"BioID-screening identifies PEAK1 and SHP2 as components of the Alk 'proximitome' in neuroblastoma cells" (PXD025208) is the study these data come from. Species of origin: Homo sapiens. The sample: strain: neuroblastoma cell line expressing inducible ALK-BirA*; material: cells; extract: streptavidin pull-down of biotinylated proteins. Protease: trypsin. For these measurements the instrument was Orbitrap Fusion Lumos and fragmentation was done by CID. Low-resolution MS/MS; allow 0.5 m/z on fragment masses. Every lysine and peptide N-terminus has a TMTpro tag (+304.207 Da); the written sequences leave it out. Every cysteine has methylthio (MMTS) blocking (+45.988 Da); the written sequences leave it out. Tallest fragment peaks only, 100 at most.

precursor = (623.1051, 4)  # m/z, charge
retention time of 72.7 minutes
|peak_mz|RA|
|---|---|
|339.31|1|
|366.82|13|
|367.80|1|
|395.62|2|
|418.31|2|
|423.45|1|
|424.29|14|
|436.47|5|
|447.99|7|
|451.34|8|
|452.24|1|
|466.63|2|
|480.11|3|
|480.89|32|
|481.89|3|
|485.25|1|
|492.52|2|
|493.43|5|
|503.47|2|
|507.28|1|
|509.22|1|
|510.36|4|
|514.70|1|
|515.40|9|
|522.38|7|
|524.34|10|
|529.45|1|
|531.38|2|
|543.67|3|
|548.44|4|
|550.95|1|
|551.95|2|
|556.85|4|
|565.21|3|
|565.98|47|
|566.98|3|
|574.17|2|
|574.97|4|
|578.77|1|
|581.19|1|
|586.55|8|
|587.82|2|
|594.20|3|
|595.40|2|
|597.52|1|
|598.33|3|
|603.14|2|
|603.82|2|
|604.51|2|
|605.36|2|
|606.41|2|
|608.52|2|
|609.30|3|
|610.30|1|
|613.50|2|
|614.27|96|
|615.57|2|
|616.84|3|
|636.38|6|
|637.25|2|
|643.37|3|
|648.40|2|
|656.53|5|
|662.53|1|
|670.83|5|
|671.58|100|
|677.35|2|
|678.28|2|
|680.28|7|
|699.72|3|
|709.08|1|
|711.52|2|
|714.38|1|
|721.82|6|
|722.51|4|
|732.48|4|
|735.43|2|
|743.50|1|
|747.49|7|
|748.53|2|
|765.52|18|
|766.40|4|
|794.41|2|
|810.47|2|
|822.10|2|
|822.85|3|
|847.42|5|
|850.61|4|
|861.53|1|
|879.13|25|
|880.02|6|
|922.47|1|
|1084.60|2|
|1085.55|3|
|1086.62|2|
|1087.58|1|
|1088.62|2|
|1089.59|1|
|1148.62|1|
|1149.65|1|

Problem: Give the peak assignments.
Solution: [(451.34, "y1"), (522.38, "y2"), (636.38, "y3"), (735.43, "y4"), (671.58, "y10 2+"), (765.52, "y12 2+"), (822.10, "y13 2+"), (850.61, "y14 2+"), (515.40, "b2"), (424.29, "b5 2+"), (480.89, "b6 2+"), (524.34, "b7 2+"), (452.24, "y1 isotope"), (637.25, "y3 isotope")]

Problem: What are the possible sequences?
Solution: LPQFGISTPGSDLHVNAK, secure, 99%

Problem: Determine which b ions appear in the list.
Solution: b2, b5, b6 and b7.

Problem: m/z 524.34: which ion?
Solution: Peak at m/z 524.34, assigned b7 2+: the first 7 residues (LPQFGIS), charge 2+.

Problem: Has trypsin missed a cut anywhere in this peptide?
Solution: No missed sites.